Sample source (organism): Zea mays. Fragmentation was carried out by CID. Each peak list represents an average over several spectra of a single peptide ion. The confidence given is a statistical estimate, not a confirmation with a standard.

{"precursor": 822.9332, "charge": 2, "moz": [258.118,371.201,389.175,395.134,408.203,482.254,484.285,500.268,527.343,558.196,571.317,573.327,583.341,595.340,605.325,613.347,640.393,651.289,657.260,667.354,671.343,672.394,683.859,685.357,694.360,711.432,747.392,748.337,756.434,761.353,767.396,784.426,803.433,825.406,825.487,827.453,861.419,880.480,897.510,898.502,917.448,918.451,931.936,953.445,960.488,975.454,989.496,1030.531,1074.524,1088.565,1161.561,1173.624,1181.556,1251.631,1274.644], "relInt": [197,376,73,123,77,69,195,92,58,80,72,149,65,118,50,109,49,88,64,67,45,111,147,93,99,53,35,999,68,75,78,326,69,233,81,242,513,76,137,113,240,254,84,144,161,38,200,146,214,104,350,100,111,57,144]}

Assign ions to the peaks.
y4 (408.20) | y6 +NE (651.29) | y7 +P (748.34) | y8 +L (861.42) | y9 +V (960.49) | y10 +N (1074.52) | y11 +S (1161.56) | y12 +L (1274.64) | y13 2+ +L (694.36) | b2 +AW (258.12) | b3 +L (371.20) | b4 +L (484.29) | b5 +S (571.32) | b6 +N (685.36) | b7 +V (784.43) | b8 +L (897.51) | b6-H2O (667.35) | b7-NH3 (767.40) | b8-NH3 (880.48) | a7 (756.43) | b8 isotope (898.50)

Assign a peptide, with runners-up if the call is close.
AWLLSNVLPNESSSK [near certain]

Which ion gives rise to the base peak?
What appears at m/z 748.337 is y7, namely the last 7 residues (PNESSSK), charge 1+.

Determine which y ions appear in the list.
y4, y6, y7, y8, y9, y10, y11, y12 and y13.

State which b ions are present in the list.
b2, b3, b4, b5, b6, b7 and b8.

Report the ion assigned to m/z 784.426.
The signal at m/z 784.426 corresponds to b7, namely the first 7 residues (AWLLSNV), charge 1+.